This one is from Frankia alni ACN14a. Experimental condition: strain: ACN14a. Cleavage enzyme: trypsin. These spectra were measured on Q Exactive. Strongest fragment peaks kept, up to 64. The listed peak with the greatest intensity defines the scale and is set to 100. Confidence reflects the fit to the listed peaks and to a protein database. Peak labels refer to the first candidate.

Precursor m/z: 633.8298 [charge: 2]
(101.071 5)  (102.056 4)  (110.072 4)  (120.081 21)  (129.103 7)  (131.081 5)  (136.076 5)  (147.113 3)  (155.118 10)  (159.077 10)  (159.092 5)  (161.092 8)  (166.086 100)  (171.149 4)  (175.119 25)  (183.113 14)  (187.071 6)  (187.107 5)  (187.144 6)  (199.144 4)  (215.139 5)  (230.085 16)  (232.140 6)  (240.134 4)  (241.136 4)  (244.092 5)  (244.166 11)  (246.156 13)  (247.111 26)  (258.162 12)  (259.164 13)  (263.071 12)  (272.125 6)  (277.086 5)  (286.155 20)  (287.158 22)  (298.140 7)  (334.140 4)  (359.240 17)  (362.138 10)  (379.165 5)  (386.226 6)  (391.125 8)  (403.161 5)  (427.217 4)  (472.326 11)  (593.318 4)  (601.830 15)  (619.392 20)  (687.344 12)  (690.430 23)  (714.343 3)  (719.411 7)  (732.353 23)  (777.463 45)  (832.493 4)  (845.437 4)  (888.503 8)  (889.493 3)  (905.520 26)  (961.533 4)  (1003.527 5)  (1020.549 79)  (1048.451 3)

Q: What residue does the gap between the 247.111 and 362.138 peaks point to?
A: For a gap of 115.027, the match is aspartate (D), with residue mass 115.027.

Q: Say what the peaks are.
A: [(101.071, "immonium Q"), (120.081, "immonium F"), (131.081, "int(SA-CO)"), (159.077, "int(SA)"), (175.119, "y1"), (183.113, "b2-CH4SO"), (244.092, "int(DQ)"), (246.156, "y2"), (247.111, "b2"), (263.071, "int(M(ox)D)"), (298.140, "b3-CH4SO"), (334.140, "a3"), (359.240, "y3"), (362.138, "b3"), (391.125, "int(M(ox)DQ)"), (472.326, "y4"), (601.830, "precursor-CH4SO(2+)"), (619.392, "y5"), (690.430, "y6"), (777.463, "y7"), (905.520, "y8"), (1003.527, "y9-NH3"), (1020.549, "y9")]

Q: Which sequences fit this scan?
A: VM(ox)DQSAFILAR (confidence 99%)